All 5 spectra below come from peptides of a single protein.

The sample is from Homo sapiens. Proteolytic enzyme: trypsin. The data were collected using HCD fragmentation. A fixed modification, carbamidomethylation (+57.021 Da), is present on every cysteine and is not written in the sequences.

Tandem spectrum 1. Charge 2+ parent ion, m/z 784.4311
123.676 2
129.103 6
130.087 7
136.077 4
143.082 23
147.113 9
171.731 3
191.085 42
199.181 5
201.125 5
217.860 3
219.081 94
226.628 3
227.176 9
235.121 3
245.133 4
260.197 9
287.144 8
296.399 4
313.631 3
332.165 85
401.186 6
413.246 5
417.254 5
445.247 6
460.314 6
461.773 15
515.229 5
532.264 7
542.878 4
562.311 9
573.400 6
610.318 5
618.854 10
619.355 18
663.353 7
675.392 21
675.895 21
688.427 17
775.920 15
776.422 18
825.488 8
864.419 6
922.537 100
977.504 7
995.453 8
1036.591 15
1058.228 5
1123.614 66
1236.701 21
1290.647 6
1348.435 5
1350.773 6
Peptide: SMLLSNPHDLSLLK [high, 99%]
Annotated peaks:
129.10	y1-H2O
130.09	y1-NH3
147.11	y1
191.09	a2
199.18	internal-LL-CO
201.13	internal-LS
219.08	b2
227.18	internal-LL
235.12	internal-PH
245.13	internal-ML
260.20	y2
332.17	b3
413.25	y7++
417.25	a4
445.25	b4
460.31	y4
461.77	y8++
562.31	y10++
573.40	y5
618.85	y11++
663.35	internal-PHDLSL
675.39	y12++
675.90	y12++ isotope
688.43	y6
775.92	prec-NH3++
776.42	prec-NH3++ isotope
825.49	y7
922.54	y8
1036.59	y9
1123.61	y10
1236.70	y11
1290.65	b12-H2O

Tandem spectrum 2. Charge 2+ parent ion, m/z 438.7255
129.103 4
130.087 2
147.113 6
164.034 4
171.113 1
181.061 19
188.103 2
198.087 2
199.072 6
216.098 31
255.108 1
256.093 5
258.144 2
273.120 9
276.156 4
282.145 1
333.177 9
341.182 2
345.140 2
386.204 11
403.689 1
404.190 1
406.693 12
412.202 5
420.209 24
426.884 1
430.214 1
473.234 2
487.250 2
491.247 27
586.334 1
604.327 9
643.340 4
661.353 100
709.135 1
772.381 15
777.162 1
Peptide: SQGLASGEK [high, 99%]
Annotated peaks:
129.10	y1-H2O
130.09	y1-NH3
147.11	y1
171.11	internal-GL
188.10	a2
198.09	b2-H2O
199.07	b2-NH3
216.10	b2
255.11	b3-H2O
256.09	b3-NH3
258.14	y2-H2O
273.12	b3
276.16	y2
333.18	y3
345.14	internal-ASGE
386.20	b4
420.21	y4
430.21	prec-NH3++
473.23	y5-H2O
491.25	y5
604.33	y6
643.34	y7-H2O
661.35	y7
772.38	y8-NH3

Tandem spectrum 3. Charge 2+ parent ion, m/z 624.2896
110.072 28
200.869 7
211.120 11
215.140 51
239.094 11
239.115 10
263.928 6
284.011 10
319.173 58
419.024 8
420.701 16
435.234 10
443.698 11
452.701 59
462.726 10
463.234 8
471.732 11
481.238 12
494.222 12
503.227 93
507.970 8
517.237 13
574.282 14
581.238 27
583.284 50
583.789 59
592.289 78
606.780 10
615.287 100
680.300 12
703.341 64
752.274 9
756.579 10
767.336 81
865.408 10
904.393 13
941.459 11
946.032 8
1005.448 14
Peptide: EITHSVM(+15.99)DSGR [high, 99%]
Annotated peaks:
110.07	immonium H
211.12	internal-TH-CO
215.14	a2
239.12	internal-TH
319.17	y3
420.70	y8-CH4SO++
443.70	y8-H2O++
452.70	y8++
463.23	b4-H2O
481.24	b4
494.22	y9-H2O++
503.23	y9++
517.24	y5-CH4SO
581.24	y5
592.29	prec-CH4SO++
615.29	prec-H2O++
680.30	y6
703.34	y7-CH4SO
767.34	y7
865.41	b8-CH4SO
904.39	y8
1005.45	y9

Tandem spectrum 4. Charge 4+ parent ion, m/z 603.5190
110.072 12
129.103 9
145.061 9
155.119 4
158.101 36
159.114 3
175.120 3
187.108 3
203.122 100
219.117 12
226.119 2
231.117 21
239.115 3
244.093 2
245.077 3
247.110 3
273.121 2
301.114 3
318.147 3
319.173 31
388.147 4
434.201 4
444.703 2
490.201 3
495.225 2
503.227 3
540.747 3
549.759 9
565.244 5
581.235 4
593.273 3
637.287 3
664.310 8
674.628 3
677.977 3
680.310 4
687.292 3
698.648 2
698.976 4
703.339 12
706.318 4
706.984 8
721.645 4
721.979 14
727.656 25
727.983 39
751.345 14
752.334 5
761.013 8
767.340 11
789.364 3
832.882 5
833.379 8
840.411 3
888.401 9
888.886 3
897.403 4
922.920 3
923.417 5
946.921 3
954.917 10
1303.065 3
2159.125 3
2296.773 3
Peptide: MVSGQDESSDKEITHSVM(+15.99)DSGR [fairly high, 95%]
Annotated peaks:
110.07	immonium H
145.06	internal-SG
159.11	internal-VS-CO
175.12	y1
187.11	internal-VS
203.12	a2
219.12	internal-VM(+15.99)-CO
231.12	b2
239.12	internal-TH
244.09	internal-QD
245.08	internal-DE
247.11	internal-VM(+15.99)
273.12	internal-SGQ
301.11	internal-GQD
318.15	b3
319.17	y3
388.15	internal-SGQD
434.20	y4
503.23	b5
581.24	y5
680.31	y6
698.65	y19+++
698.98	y19+++ isotope
703.34	y7-CH4SO
727.66	y20+++
767.34	y7
789.36	y14++
832.88	y15++
833.38	y15++ isotope
888.40	y16-H2O++
888.89	y16-NH3++
897.40	y16++
922.92	y17-CH4SO++
923.42	y17-CH4SO++ isotope
954.92	y17++

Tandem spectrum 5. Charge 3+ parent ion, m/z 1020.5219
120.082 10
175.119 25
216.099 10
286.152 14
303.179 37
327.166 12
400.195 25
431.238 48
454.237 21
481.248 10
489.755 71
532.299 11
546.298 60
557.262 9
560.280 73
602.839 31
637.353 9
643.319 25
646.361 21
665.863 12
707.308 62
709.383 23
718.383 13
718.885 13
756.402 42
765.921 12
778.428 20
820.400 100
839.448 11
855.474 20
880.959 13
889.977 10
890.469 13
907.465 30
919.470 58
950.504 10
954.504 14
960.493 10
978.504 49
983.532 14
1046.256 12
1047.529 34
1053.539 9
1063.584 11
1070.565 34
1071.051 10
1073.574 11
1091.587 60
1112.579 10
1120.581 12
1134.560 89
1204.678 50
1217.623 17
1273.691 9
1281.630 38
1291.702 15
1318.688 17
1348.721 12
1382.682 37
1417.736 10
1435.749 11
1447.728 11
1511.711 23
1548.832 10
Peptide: ERNPPLAEALLSGSLETFSQVLM(+15.99)EQQR [high, 99%]
Annotated peaks:
120.08	immonium F
175.12	y1
216.10	internal-SQ
286.15	b2
303.18	y2
400.20	b3
431.24	y3
454.24	b8++
489.76	b9++
546.30	b10++
560.28	y4
602.84	b11++
637.35	b12-H2O++
643.32	y5-CH4SO
646.36	b12++
665.86	b13-H2O++
709.38	b14-H2O++
718.38	b14++
718.89	b14++ isotope
756.40	y6-CH4SO
765.92	b15-H2O++
778.43	b7
820.40	y6
839.45	b16++
855.47	y7-CH4SO
880.96	b17-H2O++
889.98	b17++
907.47	b8
919.47	y7
950.50	a9
954.50	b18-H2O++
960.49	b9-H2O
978.50	b9
983.53	y8-CH4SO
1047.53	y8
1070.57	y9-CH4SO
1071.05	b20++
1073.57	b10-H2O
1091.59	b10
1120.58	b21++
1134.56	y9
1204.68	b11
1273.69	b12-H2O
1281.63	y10
1291.70	b12
1318.69	y11-CH4SO
1348.72	b13
1382.68	y11
1417.74	b14-H2O
1435.75	b14
1447.73	y12-CH4SO
1511.71	y12
1548.83	b15

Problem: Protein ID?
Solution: Protein DDI1 homolog 1 (DDI1, Q8WTU0).

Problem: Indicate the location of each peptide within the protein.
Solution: SQGLASGEK (125-133), SMLLSNPHDLSLLK (148-161), ERNPPLAEALLSGSLETFSQVLMEQQR (162-188), MVSGQDESSDKEITHSVMDSGR (372-393), EITHSVMDSGR (383-393).

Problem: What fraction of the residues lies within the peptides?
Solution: They cover 18% of the protein, 72 of its 396 residues.